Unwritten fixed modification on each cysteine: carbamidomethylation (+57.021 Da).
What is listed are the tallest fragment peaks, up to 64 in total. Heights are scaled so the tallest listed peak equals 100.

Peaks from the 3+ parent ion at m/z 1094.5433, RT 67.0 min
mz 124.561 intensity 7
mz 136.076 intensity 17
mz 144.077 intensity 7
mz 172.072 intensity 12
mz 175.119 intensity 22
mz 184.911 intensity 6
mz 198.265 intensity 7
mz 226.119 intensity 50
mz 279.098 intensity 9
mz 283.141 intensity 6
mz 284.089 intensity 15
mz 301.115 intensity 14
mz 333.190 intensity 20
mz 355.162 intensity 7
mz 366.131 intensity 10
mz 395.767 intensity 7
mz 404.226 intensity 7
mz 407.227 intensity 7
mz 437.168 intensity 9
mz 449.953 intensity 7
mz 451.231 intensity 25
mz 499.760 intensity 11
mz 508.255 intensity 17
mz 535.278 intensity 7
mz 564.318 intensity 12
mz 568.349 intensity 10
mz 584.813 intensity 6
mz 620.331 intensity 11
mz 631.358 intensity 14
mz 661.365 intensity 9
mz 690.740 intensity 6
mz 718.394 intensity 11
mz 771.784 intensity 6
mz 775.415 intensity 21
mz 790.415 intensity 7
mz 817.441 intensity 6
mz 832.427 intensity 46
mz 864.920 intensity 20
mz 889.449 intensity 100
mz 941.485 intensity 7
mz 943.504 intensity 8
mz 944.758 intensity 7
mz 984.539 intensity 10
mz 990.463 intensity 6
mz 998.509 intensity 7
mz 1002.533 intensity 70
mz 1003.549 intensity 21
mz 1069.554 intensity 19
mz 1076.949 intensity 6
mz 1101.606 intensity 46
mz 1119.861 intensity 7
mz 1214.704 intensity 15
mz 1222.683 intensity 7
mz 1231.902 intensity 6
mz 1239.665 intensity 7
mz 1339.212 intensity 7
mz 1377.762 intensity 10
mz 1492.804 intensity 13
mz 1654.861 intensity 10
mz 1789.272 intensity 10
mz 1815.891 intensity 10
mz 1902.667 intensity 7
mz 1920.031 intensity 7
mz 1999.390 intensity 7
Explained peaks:
136.076,imm. Y
144.077,a1
172.072,b1
175.119,y1
226.119,internal-PQ
279.098,internal-YD
283.141,internal-PQG
284.089,b2-NH3
301.115,b2
333.190,y3
355.162,internal-EPQ
366.131,internal-SYD
404.226,y4
437.168,internal-ASYD
451.231,internal-PQPQ
508.255,internal-PQPQG
631.358,y7
718.394,y8
775.415,y9
832.427,y10
889.449,y11
984.539,y12-H2O
1002.533,y12
1101.606,y13
1214.704,y14
1377.762,y15
1492.804,y16
Best candidate: [+43.0058]-QEPQPQGPPPAAGAVASYDYLVIGGGSGGLASAR
Probability: 90%
Alternative assignments: none in contention
PTMs: carbamylation on the N-terminus | Chemical formula: C143H221N41O48 | Calculated mass: 3280.6113 Da | Error: -1.0 ppm | Cleavages seen: 15 of 33 | Taxon: Homo sapiens | Precursor neutral mass: 3280.608 Da | Order taken from the database: P3-Y18, G28-L30, S32-A33

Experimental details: Taxon: Homo sapiens. The sample: clinical group: histologically normal; time: adult; material: monocytes; extract: basic reversed-phase peptide fractionation; method: basic reversed-phase fractionation, LTQ Orbitrap Elite; fraction: 25. Enzymatic digestion was performed using trypsin. Fragmentation was carried out by HCD.